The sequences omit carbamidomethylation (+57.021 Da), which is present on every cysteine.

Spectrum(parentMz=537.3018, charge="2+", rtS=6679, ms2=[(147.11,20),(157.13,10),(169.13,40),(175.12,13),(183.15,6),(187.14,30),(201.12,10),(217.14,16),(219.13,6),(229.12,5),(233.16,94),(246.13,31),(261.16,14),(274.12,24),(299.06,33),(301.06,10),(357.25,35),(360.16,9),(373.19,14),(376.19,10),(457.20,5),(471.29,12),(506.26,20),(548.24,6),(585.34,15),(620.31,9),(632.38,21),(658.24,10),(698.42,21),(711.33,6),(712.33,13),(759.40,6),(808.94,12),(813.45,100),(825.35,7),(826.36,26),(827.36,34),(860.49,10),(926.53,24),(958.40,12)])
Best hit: FLDLNNPLK (0.99)
Modifications: none; Calculated monoisotopic mass: 1072.5917 Da; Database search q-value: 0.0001; Protein: Tetratricopeptide repeat protein (B9G79_18020, A0A1Z3NCX8); Position in protein: 200-208; Neutral mass: 1072.589 Da; Residues whose order the peaks leave open: P7-L8
Ions assigned: 147.11 [y1], 201.12 [int. LD-28], 229.12 [int. LD], 233.16 [a2], 261.16 [b2], 357.25 [y3], 376.19 [b3], 457.20 [int. DLNN], 471.29 [y4], 585.34 [y5], 698.42 [y6], 813.45 [y7], 926.53 [y8]

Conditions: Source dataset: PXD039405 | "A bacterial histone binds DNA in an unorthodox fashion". Conditions of this sample: organism: Bdellovibrio bacteriovorus; material: cells; extract: whole cell extract; method: Q Exactive, HCD, 120 min gradient. The protease used was trypsin. Fragment ions were generated by HCD.